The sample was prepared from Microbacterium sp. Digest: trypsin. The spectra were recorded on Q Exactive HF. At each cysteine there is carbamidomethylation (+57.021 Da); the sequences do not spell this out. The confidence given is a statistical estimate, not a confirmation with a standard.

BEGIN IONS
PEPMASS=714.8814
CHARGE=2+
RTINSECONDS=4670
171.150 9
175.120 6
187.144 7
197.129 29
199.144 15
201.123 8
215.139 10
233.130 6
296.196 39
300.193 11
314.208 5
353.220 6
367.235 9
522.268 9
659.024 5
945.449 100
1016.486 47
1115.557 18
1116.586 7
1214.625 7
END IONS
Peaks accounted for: 171.150 internal VV-CO, 175.120 y1+, 187.144 a2+, 197.129 b2-H2O+, 199.144 internal VV, 201.123 internal TV, 215.139 b2+, 296.196 b3-H2O+, 300.193 internal TVV, 314.208 b3+, 367.235 internal VVAP, 522.268 y4+, 945.449 y7+, 1016.486 y8+, 1115.557 y9+, 1214.625 y10+
Potential peptides:
* ITVVAPYYPYSR, probability 99%
PTMs: none | Share of listed intensity explained: 93% | Neutral mass: 1427.748 Da